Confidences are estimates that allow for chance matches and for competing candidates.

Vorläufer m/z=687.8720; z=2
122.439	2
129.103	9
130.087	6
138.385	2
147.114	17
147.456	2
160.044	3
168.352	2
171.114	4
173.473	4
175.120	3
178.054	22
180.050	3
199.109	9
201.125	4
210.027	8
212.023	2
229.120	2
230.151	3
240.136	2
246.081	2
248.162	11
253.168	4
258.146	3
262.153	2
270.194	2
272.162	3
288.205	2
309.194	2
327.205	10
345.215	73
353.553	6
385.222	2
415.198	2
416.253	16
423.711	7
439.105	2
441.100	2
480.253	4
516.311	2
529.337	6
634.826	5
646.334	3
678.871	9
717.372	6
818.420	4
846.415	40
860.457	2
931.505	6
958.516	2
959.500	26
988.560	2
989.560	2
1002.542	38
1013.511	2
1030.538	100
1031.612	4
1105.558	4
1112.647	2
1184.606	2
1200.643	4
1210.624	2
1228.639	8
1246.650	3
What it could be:
  IRDFNAELAPTK, probability 99%
PTMs: none; Monoisotopic mass: 1373.7303 Da; Mass error: -0.6 ppm; Intensity explained: 80%; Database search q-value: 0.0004; Observed mass: 1373.729 Da; Residues whose order the peaks leave open: I1-R2, F4-N5
Marked peaks: {"147.114": "y1", "248.162": "y2", "345.215": "y3", "416.253": "y4", "529.337": "y5", "1105.558": "y10", "270.194": "b2", "385.222": "b3", "646.334": "b5", "717.372": "b6", "846.415": "b7", "423.711": "b7^2+", "959.500": "b8", "480.253": "b8^2+", "1030.538": "b9", "1228.639": "b11", "129.103": "y1-18", "130.087": "y1-17", "230.151": "y2-18", "327.205": "y3-18", "253.168": "b2-17", "415.198": "b7-17^2+", "1013.511": "b9-17", "1210.624": "b11-18", "818.420": "a7", "931.505": "a8", "1002.542": "a9", "1200.643": "a11", "678.871": "p-18^2+", "171.114": "int PT-28", "199.109": "int PT"}

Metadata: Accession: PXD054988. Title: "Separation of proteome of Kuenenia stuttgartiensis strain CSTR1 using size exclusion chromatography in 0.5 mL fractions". Species: Candidatus Kuenenia stuttgartensis. Cell extract of the anammox bacterium Kuenenia stuttgartiensis strain CSTR1 was separated by size exclusion chromatography into 0.5 mL fractions. Each fraction and the crude extract were analysed by shotgun proteomics to map protein elution profiles. Experimental condition: run type: fraction series; strain: CSTR1; material: cell extract; extract: size exclusion fraction F4 (0.5 mL); fraction: F4. enzyme=trypsin. Spectra were recorded on Orbitrap Fusion using HCD fragmentation.